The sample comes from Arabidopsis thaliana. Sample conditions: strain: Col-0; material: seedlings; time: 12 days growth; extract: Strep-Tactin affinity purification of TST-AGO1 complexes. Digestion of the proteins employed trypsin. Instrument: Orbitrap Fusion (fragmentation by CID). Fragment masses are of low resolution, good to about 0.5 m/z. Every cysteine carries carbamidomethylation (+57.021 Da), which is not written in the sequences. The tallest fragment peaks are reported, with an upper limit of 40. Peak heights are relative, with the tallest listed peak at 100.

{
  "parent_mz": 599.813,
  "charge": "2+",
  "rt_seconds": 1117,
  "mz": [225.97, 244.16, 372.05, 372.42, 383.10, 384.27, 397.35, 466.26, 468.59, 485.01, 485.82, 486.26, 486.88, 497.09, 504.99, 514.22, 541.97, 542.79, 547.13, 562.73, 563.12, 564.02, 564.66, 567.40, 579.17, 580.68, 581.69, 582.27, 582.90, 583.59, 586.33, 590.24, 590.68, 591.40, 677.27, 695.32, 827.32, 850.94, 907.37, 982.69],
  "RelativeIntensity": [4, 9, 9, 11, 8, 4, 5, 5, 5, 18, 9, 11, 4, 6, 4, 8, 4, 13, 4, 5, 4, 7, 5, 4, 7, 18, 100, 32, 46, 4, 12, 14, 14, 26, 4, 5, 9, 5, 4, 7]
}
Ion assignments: y2 (244.16) | y3 (372.42) | y5 (586.33) | y11(2+) (542.79) | b7 (514.22) | b10 (827.32) | b6-NH3 (383.10) | b7-NH3 (497.09) | b9-NH3 (695.32) | precursor-H2O(2+) (590.68)
Proposed sequence: GGGGGNNVVDKPK
Confidence: 0.99
Elemental formula: C49H83N17O18 | Share of listed intensity explained: 20% | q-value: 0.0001 | Residues the ladder does not order: G3-N7, V9-D10, P12-K13